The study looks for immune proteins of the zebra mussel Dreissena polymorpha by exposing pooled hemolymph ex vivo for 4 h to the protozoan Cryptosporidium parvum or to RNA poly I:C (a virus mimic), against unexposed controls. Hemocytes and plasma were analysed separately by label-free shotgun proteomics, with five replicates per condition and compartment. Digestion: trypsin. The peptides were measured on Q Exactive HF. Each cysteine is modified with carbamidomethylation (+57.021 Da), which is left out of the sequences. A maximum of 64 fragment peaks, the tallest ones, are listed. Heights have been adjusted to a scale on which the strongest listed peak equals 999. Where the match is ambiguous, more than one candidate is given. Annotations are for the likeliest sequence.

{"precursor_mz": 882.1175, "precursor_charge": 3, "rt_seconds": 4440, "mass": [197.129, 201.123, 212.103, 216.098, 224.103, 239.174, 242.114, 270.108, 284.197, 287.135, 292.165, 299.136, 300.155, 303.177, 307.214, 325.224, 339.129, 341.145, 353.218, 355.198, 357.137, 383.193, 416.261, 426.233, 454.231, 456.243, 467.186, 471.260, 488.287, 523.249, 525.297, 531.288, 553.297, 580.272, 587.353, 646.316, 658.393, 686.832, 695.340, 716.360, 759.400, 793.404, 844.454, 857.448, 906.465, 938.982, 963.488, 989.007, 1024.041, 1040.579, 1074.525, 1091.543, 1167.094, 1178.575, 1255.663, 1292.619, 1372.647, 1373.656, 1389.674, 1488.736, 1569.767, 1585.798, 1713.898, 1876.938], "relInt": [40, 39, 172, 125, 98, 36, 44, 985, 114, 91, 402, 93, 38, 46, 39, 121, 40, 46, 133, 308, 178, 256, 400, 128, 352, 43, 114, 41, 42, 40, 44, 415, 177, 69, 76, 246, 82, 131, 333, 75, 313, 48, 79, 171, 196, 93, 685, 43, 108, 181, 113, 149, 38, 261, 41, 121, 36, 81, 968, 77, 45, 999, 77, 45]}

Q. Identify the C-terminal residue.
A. R, that is, arginine.

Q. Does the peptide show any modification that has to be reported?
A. No, none.

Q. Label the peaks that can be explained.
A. 303.177: y2 +QR; 416.261: y3 +L; 531.288: y4 +D; 646.316: y5 +D; 759.400: y6 +L; 906.465: y7 +F; 963.488: y8 +G; 1091.543: y9 +Q; 1178.575: y10 +S; 1292.619: y11 +N; 1389.674: y12 +P; 695.340: y12(2+); 1488.736: y13 +V; 1585.798: y14 +P; 793.404: y14(2+); 1713.898: y15 +K; 857.448: y15(2+); 1876.938: y16 +Y; 938.982: y16(2+); 1024.041: y18(2+) +AV; 216.098: b3 +GAS; 1255.663: b13; 1074.525: y9-17; 1372.647: y12-17; 686.832: y12-17(2+); 467.186: b6-18; 580.272: b7-18; 197.129: internal PV; 212.103: internal PN; 224.103: internal SPG-18; 242.114: internal SPG; 270.108: internal PGD; 284.197: internal IAV; 292.165: internal YK; 299.136: internal PNS; 300.155: internal DIA; 325.224: internal KPV; 357.137: internal SPGD; 383.193: internal PGDI; 454.231: internal PGDIA; 488.287: internal VYKP; 553.297: internal PGDIAV

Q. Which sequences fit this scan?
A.
#1 GASPGDIAVYKPVPNSQGFLDDLQR, probability 0.99

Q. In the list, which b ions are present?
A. b3 and b13.